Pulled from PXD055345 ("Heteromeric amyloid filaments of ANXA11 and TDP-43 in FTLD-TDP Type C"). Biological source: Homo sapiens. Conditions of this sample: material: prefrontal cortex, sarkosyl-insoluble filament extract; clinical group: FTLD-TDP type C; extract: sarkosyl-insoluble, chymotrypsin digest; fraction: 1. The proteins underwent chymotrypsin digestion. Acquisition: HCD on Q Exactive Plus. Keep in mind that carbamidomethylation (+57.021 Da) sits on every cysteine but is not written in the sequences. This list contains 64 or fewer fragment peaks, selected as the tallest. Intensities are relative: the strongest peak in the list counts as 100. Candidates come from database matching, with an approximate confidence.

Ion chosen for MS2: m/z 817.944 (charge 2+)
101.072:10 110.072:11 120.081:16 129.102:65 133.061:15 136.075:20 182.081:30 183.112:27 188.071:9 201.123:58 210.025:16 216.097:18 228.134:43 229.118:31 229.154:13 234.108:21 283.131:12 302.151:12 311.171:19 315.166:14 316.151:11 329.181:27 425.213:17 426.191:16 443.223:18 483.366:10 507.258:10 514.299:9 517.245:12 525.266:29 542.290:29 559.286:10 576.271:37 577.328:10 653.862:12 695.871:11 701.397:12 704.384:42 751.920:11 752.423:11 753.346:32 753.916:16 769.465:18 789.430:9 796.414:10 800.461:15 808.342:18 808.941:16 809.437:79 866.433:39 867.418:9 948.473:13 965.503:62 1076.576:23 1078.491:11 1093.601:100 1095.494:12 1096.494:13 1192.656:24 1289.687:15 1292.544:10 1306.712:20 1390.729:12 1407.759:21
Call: GAVTNVKVIRDFTTN
Certainty: 99%
Theoretical neutral mass: 1633.8788 Da
Bond coverage: 12 of 14
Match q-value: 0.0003
From protein: ELAV-like protein 3 (ELAVL3, Q14576)
Position in protein: 308-322
Taxon: Homo sapiens
Precursor neutral mass: 1633.873 Da
Cleavage: one end was not made by the enzyme
Order taken from the database: R10-D11, F12-T13
Identified fragments: 133.061 y1, 234.108 y2, 753.346 y6, 866.433 y7, 965.503 y8, 1093.601 y9, 1192.656 y10, 1306.712 y11, 653.862 y11 2+, 1407.759 y12, 704.384 y12 2+, 753.916 y13 2+, 789.430 y14 2+, 228.134 b3, 329.181 b4, 443.223 b5, 542.290 b6, 769.465 b8, 577.328 b11 2+, 701.397 b13 2+, 751.920 b14 2+, 216.097 y2-H2O, 948.473 y8-NH3, 1076.576 y9-NH3, 1289.687 y11-NH3, 1390.729 y12-NH3, 695.871 y12-NH3 2+, 311.171 b4-H2O, 425.213 b5-H2O, 426.191 b5-NH3, 525.266 b6-NH3, 752.423 b8-NH3, 101.072 a2, 514.299 a6, 808.941 parent-H2O 2+, 809.437 parent-NH3 2+, 183.112 VT-H2O internal, 201.123 VT internal, 315.166 VTN internal, 120.081 imm(F)